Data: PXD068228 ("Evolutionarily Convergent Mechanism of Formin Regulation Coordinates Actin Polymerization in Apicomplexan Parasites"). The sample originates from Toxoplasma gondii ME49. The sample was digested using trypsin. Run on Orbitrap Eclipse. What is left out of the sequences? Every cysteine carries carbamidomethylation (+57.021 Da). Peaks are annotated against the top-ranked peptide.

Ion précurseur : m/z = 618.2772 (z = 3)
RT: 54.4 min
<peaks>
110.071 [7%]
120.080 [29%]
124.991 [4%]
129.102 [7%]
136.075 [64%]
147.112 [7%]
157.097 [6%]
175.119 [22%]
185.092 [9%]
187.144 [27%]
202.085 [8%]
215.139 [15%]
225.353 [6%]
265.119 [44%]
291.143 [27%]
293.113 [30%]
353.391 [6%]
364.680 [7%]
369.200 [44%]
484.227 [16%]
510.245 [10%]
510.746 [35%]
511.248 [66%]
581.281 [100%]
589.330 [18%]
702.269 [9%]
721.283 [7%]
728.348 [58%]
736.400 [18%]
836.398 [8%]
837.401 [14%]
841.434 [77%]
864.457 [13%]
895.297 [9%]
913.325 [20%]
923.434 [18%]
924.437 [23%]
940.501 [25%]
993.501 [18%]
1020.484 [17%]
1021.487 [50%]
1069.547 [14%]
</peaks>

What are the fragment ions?
ion	m/z
y_1	175.119
y_3	369.200
y_4	484.227
y_5	581.281
y_5(2+)	291.143
y_6	728.348
y_6(2+)	364.680
y_7	841.434
y_8	940.501
y_9	1069.547
b_2	293.113
b_8	913.325
a_2	265.119
H immonium	110.071
F immonium	120.080
Y immonium	136.075

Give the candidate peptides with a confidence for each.
YEAGDTM[Oxidation]EVLFPDGHR (near certain)

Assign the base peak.
The signal at m/z 581.281 corresponds to y_5, namely the last 5 residues (PDGHR), charge 1+.

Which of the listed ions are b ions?
b2 and b8.

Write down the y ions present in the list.
y1, y3, y4, y5, y6, y7, y8 and y9.